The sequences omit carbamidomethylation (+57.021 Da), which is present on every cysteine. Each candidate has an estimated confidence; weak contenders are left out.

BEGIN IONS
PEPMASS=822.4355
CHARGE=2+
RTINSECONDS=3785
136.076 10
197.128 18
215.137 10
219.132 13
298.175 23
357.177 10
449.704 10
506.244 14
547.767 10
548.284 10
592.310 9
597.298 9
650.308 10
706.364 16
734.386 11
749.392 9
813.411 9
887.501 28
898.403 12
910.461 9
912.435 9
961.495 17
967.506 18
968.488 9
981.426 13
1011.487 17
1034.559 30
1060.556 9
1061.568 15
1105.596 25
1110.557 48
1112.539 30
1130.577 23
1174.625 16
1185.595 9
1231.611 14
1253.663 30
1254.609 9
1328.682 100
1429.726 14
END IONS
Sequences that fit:
1. LTTPTYGDLNHLVSL	99%
Modified residues: none
Precursor mass error: -0.1 ppm
Explained intensity: 40%
Cleavages seen: 7 of 14
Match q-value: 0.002
Measured neutral mass: 1642.856 Da
Cleavage: one end was not made by the enzyme
Order not shown by the fragments: L1-T2, D8-V13, S14-L15
Peak labels:
- imm(Y), 136.076
- b2-18, 197.128
- b2, 215.137
- y2, 219.132
- b3-18, 298.175
- y13-18^2, 706.364
- b7, 734.386
- prec-18^2, 813.411
- y9, 967.506
- y10, 1130.577
- y11, 1231.611
- y12, 1328.682
- y13, 1429.726

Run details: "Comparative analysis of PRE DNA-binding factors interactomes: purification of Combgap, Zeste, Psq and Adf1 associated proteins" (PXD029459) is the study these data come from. The sample was taken from Drosophila melanogaster. Sample conditions: strain: S2 cells; material: nuclear extract; extract: immunoprecipitation eluate. The digesting enzyme was trypsin. Instrument | Orbitrap Fusion Lumos.